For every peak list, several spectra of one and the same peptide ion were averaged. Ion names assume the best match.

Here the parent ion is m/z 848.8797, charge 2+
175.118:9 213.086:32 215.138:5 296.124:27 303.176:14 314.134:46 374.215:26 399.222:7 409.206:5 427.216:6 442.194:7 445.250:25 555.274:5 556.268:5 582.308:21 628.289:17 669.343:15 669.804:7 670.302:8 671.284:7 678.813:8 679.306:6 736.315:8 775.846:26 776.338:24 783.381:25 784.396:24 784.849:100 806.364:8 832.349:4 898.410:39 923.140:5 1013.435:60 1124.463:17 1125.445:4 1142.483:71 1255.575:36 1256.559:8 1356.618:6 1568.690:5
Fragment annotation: {"175.118": "y1", "303.176": "y2", "374.215": "y3", "445.250": "y4", "582.308": "y5", "669.343": "y6", "783.381": "y7", "898.410": "y8", "1013.435": "y9", "1142.483": "y10", "1255.575": "y11", "628.289": "y11++", "1356.618": "y12", "678.813": "y12++", "736.315": "y13++", "1568.690": "y14", "784.849": "y14++", "442.194": "b5", "555.274": "b6", "1124.463": "y10-H2O", "1125.445": "y10-NH3", "669.804": "y12-H2O++", "670.302": "y12-NH3++", "775.846": "y14-H2O++", "776.338": "y14-NH3++", "213.086": "int(PD)", "215.138": "int(TL)", "296.124": "int(PDT-H2O)", "314.134": "int(PDT)", "427.216": "int(PDTL)", "556.268": "int(PDTLE)", "671.284": "int(PDTLED)", "679.306": "y12++ isotope", "784.396": "y7 isotope", "1256.559": "y11 isotope"}
Suggested sequence: GAPDTLEDDNSHAAQR
Assignment confidence: 99%
Formula: C67H105N23O29
Theoretical neutral mass: 1695.7449 Da
Share of listed intensity explained: 96%
Protein match: Probable hypoxanthine oxidase XdhD (xdhD, Q46814)
Species: Escherichia coli
Residues whose order the peaks leave open: G1-A2

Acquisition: Source organism: Escherichia coli. The fragments were produced by HCD.